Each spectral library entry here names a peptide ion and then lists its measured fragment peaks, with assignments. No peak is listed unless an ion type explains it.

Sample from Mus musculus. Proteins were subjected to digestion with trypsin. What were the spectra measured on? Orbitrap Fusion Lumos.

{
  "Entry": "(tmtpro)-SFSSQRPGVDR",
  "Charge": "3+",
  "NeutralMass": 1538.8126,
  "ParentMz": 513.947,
  "x": [101.072, 112.087, 120.081, 155.082, 158.093, 175.120, 272.149, 273.122, 305.216, 364.253, 369.178, 392.247, 446.237, 499.282, 525.281, 526.263, 539.318, 543.291, 608.342, 626.348, 682.366, 683.355, 713.384, 810.426, 841.431, 897.454, 984.485, 1131.566],
  "RelativeIntensity": [981, 1835, 2801, 692, 1016, 10000, 639, 604, 1290, 682, 755, 1780, 987, 520, 827, 1217, 1483, 7467, 605, 1507, 871, 1441, 563, 767, 543, 1426, 2147, 1186],
  "annotation": ["imm(Q)", "imm(R-17)", "imm(F)", "PG internal", "y1-17", "y1", "y5^2", "y2-17", "tag ion", "a1", "PGVD internal", "b1", "y4", "b6^2", "y5-18", "y5-17", "b2", "y5", "b3-18", "b3", "y6-17", "b10^2", "b4", "y7-17", "b5", "y8-17", "y9-17", "y10-17"]
}
Reliability: secure, 99%

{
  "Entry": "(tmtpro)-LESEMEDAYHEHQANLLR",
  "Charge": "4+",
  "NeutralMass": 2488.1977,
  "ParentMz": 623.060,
  "x": [101.071, 102.055, 104.053, 110.072, 136.076, 175.120, 189.088, 199.072, 200.104, 217.084, 227.067, 245.078, 249.100, 267.109, 288.205, 301.131, 305.216, 376.118, 390.306, 418.301, 515.333, 519.348, 547.344, 550.788, 559.300, 586.369, 616.367, 634.375, 697.402, 714.428, 733.866, 735.420, 745.410, 763.420, 789.386, 851.489, 894.454, 980.533, 1117.588],
  "RelativeIntensity": [1893, 6895, 3979, 5654, 1864, 2078, 518, 1268, 1383, 662, 1164, 555, 677, 992, 555, 551, 1785, 714, 1050, 3997, 701, 1129, 10000, 662, 1681, 2401, 2363, 2749, 630, 2457, 793, 1036, 927, 4375, 535, 4858, 503, 3557, 1564],
  "annotation": ["imm(Q)", "imm(E)", "imm(M)", "imm(H)", "imm(Y)", "y1", "ES-28 internal", "ES-18 internal", "QA internal", "ES internal", "ED-18 internal", "ED internal", "HE-18 internal", "HE internal", "y2", "YH internal", "tag ion", "MED internal", "a1", "b1", "y4", "a2", "b2", "y9-17^2", "y9^2", "y5", "b3-18", "b3", "y6-17", "y6", "y12^2", "a4", "b4-18", "b4", "y13-18^2", "y7", "b5", "y8", "y9"]
}
Reliability: secure, 99%

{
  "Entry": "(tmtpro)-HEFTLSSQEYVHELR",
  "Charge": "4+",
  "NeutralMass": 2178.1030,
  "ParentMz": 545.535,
  "x": [101.071, 102.056, 110.072, 120.081, 136.076, 175.120, 216.099, 221.641, 231.115, 249.126, 267.110, 277.657, 286.163, 288.205, 305.217, 359.697, 401.216, 410.225, 414.281, 417.245, 442.275, 457.759, 501.274, 528.765, 554.307, 571.320, 653.373, 801.433, 816.440, 819.434, 945.477, 1073.546, 1247.607],
  "RelativeIntensity": [3034, 6170, 10000, 7717, 4820, 5328, 1141, 5656, 1102, 998, 2000, 2077, 5341, 3801, 3482, 2248, 6238, 2506, 2262, 2354, 8090, 1105, 1727, 1040, 5862, 3849, 4154, 1032, 4338, 1009, 3643, 1122, 1854],
  "annotation": ["imm(Q)", "imm(E)", "imm(H)", "imm(F)", "imm(Y)", "y1", "SQ internal", "b1^2", "FT-18 internal", "FT internal", "HE internal", "y4^2", "b2^2", "y2", "tag ion", "b3^2", "b4-18^2", "b4^2", "a1", "y3", "b1", "b5-18^2", "b6-18^2", "y8-17^2", "y4", "b2", "y5", "b4-18", "y6", "b4", "y7", "y8", "y10"]
}
Reliability: secure, 99%

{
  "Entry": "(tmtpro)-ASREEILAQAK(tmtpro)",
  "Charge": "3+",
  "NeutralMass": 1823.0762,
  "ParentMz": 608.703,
  "x": [101.072, 102.055, 305.218, 439.241, 451.324, 522.360, 552.324, 587.847, 633.398, 650.422, 651.876, 721.467, 731.412, 860.449, 877.486, 973.530, 990.572, 1103.634, 1174.677, 1302.740],
  "RelativeIntensity": [3142, 2977, 3131, 6312, 8605, 8259, 4703, 4224, 2850, 3807, 6479, 6003, 3302, 10000, 4670, 5635, 2534, 2645, 2691, 3853],
  "annotation": ["imm(Q)", "imm(E)", "tag ion", "b5^2", "y1", "y2", "b7^2", "b8^2", "y3-17", "y3", "b9^2", "y4", "b4-17", "b5-17", "b5", "b6-17", "b6", "b7", "b8", "b9"]
}
Reliability: secure, 99%